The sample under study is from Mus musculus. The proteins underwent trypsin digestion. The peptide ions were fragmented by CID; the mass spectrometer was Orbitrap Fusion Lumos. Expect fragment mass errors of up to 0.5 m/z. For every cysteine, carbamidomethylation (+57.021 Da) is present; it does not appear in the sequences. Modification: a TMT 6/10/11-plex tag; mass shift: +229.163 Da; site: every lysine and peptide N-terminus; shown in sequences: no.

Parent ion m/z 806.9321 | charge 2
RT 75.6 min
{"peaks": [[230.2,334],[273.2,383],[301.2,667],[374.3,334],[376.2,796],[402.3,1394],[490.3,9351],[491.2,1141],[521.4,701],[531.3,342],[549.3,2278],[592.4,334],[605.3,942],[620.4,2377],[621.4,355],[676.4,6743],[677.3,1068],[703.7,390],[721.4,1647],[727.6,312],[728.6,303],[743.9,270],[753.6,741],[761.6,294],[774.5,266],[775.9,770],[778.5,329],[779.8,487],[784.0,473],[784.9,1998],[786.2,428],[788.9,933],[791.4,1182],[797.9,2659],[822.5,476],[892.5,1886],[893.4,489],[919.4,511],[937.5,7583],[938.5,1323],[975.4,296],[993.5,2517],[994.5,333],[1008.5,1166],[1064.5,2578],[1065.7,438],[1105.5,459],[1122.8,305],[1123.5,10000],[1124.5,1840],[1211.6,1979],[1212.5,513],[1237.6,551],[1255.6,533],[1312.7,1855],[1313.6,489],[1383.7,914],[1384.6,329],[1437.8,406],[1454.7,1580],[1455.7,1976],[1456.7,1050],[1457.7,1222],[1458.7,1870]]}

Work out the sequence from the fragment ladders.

The precursor at m/z 806.9321 with charge 2+ has a neutral mass of 1611.850 Da.

For the y series, read from the C-terminus and start from water plus a proton (19.018):
y1 376.2: +357.2 = K(+229.16)
y? 490.3: +114.1 = perhaps N, or G + G
y? 605.3: +115.0 = D
y? 676.4: +71.1 = A
y? 791.4: +115.0 = D
y? 892.5: +101.1 = T
y? 993.5: +101.0 = T
y? 1064.5: +71.0 = A
y? 1211.6: +147.1 = F
y? 1312.7: +101.1 = T
Going from the last y ion to the whole peptide (MH+): 300.2 = A with the terminal +229.16

Series: b; read from: N-terminus; start: a proton (1.007):
b1 301.2: +300.2 = A with the terminal +229.16
b2 402.3: +101.1 = T
b3 549.3: +147.0 = F
b4 620.4: +71.1 = A
b5 721.4: +101.0 = T
b6 822.5: +101.1 = T
b7 937.5: +115.0 = D
b8 1008.5: +71.0 = A
b9 1123.5: +115.0 = D
b? 1237.6: +114.1 = perhaps N, or G + G
Step from the last b ion to MH+ less water: 357.2 = K(+229.16)

So far the sequence reads ATFATTDAD{114.1}K, with masses in place of the unread parts.

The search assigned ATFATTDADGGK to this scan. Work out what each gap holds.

Gap 114.1 -> GG (114.043)
Peptide mass: 1611.851 Da (calculated).

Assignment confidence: 0.99
Assignments:
a1	273.2
b1	301.2
a2	374.3
y1	376.2
b2	402.3
y3	490.3
y3 13C	491.2
a3	521.4
b3-H2O	531.3
b3	549.3
a4	592.4
y4	605.3
b4	620.4
b4 13C	621.4
y5	676.4
y5 13C	677.3
b5	721.4
y6	791.4
parent-H2O 2+	797.9
b6	822.5
y7	892.5
y7 13C	893.4
b7-H2O	919.4
b7	937.5
b7 13C	938.5
y8-H2O	975.4
y8	993.5
y8 13C	994.5
b8	1008.5
y9	1064.5
b9-H2O	1105.5
b9	1123.5
b9 13C	1124.5
y10	1211.6
y10 13C	1212.5
b11	1237.6
y11	1312.7
y11 13C	1313.6